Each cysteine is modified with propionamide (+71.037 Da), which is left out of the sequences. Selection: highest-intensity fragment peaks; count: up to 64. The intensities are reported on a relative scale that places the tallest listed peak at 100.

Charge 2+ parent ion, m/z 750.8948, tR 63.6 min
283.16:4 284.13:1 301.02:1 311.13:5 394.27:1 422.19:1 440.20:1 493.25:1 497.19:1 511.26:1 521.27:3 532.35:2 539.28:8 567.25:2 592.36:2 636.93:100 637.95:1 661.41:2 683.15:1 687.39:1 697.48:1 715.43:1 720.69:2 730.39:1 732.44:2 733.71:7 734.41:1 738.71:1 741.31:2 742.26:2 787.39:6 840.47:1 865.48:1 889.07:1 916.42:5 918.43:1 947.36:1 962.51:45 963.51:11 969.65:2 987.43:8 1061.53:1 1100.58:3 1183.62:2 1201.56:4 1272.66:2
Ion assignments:
521.27: b6-18
532.35: y4
539.28: b6
636.93: y12^2
661.41: y5
840.47: b9
962.51: y8
963.51: y8 isotope
1100.58: y10-18
First choice: EVPGGVPGFEPFIR, probability 0.90
PTMs: none
Chemical formula: C71H105N17O19
Calculated mass: 1499.7773 Da
Precursor mass error: -1.5 ppm
Intensity explained: 68%
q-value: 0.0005
Residues the ladder does not order: E1-V2, P3-V6, P7-F9, P11-R14

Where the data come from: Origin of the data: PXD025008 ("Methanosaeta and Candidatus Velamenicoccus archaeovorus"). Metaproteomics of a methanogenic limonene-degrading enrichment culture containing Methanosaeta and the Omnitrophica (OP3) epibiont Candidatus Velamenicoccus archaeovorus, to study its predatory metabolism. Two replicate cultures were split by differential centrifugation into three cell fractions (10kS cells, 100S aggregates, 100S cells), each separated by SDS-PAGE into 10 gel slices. Experimental condition: run type: fraction series; organism: Methanosaeta and Candidatus Velamenicoccus archaeovorus (enrichment culture); material: cells; medium: methanogenic medium with limonene as carbon source; extract: 10 000 S pellet (10kS cells); fraction: gel slice 10. Proteins were digested with trypsin. Acquired on LTQ Orbitrap Velos with CID. Expect fragment mass errors of up to 0.5 m/z.